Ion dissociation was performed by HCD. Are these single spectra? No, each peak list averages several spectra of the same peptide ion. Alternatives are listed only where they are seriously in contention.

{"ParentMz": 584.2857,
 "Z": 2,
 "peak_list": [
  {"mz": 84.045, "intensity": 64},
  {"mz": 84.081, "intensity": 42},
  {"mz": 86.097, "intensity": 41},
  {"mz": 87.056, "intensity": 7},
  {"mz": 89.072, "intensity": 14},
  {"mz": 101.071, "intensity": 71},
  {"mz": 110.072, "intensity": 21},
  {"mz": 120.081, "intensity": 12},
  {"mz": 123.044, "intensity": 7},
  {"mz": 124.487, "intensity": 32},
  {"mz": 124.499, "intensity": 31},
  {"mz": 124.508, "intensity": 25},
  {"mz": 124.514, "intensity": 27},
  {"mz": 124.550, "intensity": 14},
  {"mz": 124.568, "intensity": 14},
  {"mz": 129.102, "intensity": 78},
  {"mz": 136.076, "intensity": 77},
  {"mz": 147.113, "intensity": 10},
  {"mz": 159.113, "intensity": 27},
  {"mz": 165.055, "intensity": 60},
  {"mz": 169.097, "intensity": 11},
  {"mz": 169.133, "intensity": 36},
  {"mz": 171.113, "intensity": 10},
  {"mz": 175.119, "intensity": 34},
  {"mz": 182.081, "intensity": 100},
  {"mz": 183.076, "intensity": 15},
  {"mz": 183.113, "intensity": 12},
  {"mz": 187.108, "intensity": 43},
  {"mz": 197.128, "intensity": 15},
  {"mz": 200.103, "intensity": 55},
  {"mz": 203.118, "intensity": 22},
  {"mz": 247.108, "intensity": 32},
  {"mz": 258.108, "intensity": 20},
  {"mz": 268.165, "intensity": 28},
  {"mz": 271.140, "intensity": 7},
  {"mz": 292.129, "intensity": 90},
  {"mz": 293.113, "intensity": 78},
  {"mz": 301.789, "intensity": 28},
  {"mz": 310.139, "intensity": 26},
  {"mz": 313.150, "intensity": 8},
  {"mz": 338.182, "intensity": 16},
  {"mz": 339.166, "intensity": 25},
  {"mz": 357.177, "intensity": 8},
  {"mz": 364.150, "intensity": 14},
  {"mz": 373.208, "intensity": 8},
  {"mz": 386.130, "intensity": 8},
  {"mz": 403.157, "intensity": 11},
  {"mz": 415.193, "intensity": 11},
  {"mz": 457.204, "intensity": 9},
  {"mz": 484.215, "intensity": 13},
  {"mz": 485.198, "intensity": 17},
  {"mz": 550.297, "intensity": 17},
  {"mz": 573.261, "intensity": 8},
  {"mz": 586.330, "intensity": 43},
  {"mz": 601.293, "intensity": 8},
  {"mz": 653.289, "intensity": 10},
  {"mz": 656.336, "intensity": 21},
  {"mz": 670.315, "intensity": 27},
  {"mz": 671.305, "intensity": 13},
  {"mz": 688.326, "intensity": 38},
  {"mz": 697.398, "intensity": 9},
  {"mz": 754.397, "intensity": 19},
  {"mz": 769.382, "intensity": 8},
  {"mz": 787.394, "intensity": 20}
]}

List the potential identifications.
VSVSGSGNVAQY (very strong, 99%)

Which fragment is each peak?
[(182.08, "y1"), (292.13, "y2-H2O"), (293.11, "y2-NH3"), (136.08, "immonium Y"), (101.07, "immonium Q"), (84.05, "immonium Q-NH3"), (187.11, "b2"), (688.33, "b8"), (268.17, "b3-H2O"), (159.11, "a2"), (670.32, "b8-H2O"), (310.14, "y2"), (787.39, "b9"), (364.15, "y3-NH3"), (671.31, "b8-NH3"), (169.10, "b2-H2O"), (769.38, "b9-H2O"), (373.21, "b4"), (87.06, "immonium N"), (271.14, "int. GNV")]